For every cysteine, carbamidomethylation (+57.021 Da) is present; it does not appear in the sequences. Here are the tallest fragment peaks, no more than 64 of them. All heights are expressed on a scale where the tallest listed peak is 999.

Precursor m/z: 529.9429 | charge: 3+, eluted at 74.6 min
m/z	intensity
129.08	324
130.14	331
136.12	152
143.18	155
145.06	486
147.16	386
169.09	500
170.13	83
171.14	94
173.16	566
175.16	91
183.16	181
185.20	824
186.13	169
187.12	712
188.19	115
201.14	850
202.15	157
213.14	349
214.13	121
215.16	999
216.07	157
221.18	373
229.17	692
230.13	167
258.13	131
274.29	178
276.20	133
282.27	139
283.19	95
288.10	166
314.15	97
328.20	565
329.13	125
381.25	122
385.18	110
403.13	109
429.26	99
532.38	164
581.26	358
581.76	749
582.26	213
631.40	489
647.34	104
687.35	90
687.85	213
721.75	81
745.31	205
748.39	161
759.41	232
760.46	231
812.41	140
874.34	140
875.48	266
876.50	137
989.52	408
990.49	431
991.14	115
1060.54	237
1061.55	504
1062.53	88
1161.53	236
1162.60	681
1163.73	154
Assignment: VDLVTADDLDRVEK, 99%
Modified residues: none; Calculated monoisotopic mass: 1586.8152 Da; Mass error: -5.2 ppm; Intensity explained: 34%; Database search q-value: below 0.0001; Protein: CobW C-terminal domain-containing protein (AB1Y20_004920, A0AB34IY23); Species: Prymnesium parvum; Order not shown by the fragments: L9-V12
Peak annotations:
ion	m/z
y1-H2O	129.08
y1-NH3	130.14
y1	147.16
a2	187.12
b2	215.16
y2-H2O	258.13
y2	276.20
b3	328.20
y10 2+	581.76
y12 2+	687.85
b13 2+	721.75
y13 2+	745.31
y6	759.41
y7	874.34
y8	989.52
y9	1060.54
y10	1161.53

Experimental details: The sample is from Prymnesium parvum. Conditions of this sample: strain: 12B1; material: lyophilized cell pellet; extract: tryptic peptides (urea/SDS lysate). The protease used was trypsin. Acquisition: HCD on Orbitrap Fusion. Expect fragment mass errors of up to 0.5 m/z.